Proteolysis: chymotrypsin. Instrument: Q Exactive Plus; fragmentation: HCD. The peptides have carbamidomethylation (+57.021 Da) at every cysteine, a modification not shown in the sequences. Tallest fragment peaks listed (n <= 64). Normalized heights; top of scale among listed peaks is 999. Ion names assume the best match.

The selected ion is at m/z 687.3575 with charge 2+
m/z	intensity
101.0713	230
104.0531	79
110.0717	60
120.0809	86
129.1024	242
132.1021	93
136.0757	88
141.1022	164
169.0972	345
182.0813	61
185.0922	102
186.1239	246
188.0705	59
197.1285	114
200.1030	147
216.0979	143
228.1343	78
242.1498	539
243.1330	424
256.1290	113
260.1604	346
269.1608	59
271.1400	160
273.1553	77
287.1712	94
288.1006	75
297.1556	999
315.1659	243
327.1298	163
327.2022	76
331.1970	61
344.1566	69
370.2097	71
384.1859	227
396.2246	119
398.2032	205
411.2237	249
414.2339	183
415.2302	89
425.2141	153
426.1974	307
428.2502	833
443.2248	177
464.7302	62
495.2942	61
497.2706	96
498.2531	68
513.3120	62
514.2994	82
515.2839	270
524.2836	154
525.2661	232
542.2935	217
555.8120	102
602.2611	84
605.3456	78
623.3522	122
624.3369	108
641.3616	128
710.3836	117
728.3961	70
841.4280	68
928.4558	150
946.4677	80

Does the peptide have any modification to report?
No, none to report.

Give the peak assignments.
y1+ = 132.1021, y2+ = 260.1604, y3+ = 331.1970, y4+ = 428.2502, y5+ = 515.2839, b2+ = 216.0979, b4+ = 344.1566, b5+ = 443.2248, b6+ = 542.2935, b7+ = 641.3616, b8+ = 728.3961, b10+ = 946.4677, y2-H2O+ = 242.1498, y2-NH3+ = 243.1330, y4-NH3+ = 411.2237, y5-H2O+ = 497.2706, y5-NH3+ = 498.2531, b4-NH3+ = 327.1298, b5-H2O+ = 425.2141, b5-NH3+ = 426.1974, b6-H2O+ = 524.2836, b6-NH3+ = 525.2661, b7-H2O+ = 623.3522, b7-NH3+ = 624.3369, b8-H2O+ = 710.3836, b9-H2O+ = 841.4280, b10-H2O+ = 928.4558, a1+ = 101.0713, a5+ = 415.2302, a6+ = 514.2994, internal PA-CO = 141.1022, internal PA = 169.0972, internal SP = 185.0922, internal AQ = 200.1030, internal AGV = 228.1343, internal SPA = 256.1290, internal PAQ = 297.1556, internal SAGV = 315.1659, internal AGVV = 327.2022, internal SPAQ = 384.1859, M immonium = 104.0531

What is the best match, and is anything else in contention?
#1 QSAGVVVSMSPAQL (confidence 99%)

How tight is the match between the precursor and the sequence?
The error is -1.2 ppm, given a calculated m/z of 687.3583.